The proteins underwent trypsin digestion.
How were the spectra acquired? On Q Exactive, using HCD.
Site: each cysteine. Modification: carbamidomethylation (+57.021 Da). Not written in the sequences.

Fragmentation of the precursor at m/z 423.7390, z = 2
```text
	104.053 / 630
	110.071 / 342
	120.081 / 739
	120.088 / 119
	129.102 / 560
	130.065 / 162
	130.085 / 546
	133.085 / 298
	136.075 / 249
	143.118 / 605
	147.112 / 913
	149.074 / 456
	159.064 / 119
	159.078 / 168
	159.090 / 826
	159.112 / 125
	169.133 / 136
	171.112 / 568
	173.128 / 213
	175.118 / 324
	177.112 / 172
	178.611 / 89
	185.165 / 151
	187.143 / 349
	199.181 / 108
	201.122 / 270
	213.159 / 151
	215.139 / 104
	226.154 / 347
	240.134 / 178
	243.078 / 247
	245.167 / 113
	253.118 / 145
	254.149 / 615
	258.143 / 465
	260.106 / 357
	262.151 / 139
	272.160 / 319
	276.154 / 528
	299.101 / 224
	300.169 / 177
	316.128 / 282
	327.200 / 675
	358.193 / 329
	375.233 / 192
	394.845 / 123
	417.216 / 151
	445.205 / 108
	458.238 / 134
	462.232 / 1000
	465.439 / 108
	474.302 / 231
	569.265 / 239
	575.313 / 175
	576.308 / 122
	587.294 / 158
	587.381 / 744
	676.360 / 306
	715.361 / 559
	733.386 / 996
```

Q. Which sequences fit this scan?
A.
* LGTIWEK (prob. 0.99)

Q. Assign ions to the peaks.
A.
y1-H2O	129.102
y1-NH3	130.085
a2	143.118
y1	147.112
imm(W)	159.090
b2	171.112
int TI-CO	187.143
int TI	215.139
b3-H2O	254.149
y2-H2O	258.143
b3	272.160
y2	276.154
int IW	300.169
int WE	316.128
y6-H2O++	358.193
y3-NH3	445.205
int GTIW	458.238
y3	462.232
y4	575.313
y5	676.360
y6	733.386